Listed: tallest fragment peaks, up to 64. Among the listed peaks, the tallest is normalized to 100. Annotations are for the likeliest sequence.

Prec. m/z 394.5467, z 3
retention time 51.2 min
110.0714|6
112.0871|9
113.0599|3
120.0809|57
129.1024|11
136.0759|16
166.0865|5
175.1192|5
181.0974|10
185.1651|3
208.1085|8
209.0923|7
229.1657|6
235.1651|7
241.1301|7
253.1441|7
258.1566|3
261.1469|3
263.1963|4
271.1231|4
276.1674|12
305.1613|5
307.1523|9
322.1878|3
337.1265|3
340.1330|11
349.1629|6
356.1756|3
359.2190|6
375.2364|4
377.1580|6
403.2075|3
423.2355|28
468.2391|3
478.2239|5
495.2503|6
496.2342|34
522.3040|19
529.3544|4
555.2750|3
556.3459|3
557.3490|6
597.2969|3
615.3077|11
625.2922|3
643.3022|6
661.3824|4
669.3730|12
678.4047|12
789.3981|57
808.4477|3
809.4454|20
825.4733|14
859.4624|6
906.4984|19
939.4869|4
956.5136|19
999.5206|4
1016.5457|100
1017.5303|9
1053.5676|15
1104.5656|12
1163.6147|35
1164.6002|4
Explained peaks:
166.0865: y1 +F
322.1878: y2 +R
423.2355: y3 +T
522.3040: y4 +V
669.3730: y5 +F
825.4733: y6 +R
956.5136: y7 +M
1053.5676: y8 +P
1016.5457: b8
305.1613: y2-NH3
253.1441: y4-NH3 2+
808.4477: y6-NH3
939.4869: y7-NH3
208.1085: b2-H2O
209.0923: b2-NH3
340.1330: b3-NH3
495.2503: b4-H2O
496.2342: b4-NH3
643.3022: b5-NH3
999.5206: b8-NH3
258.1566: internal TR
112.0871: immonium R-NH3
120.0809: immonium F
ID: QPMRFVTRF, confident
Mass error: +0.6 ppm | Backbone bonds with an ion: 8 of 8 | Taxon: Homo sapiens | Observed mass: 1180.618 Da | Order not fixed by the main ion series: none

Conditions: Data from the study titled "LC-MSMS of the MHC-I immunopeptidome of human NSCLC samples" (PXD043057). Source species: Homo sapiens. Conditions of this sample: material: lung tumor tissue; clinical group: non-small cell lung carcinoma; extract: MHC class I immunoprecipitation (W6/32), eluted peptides. Digestion enzyme: none used. Measured on orbitrap.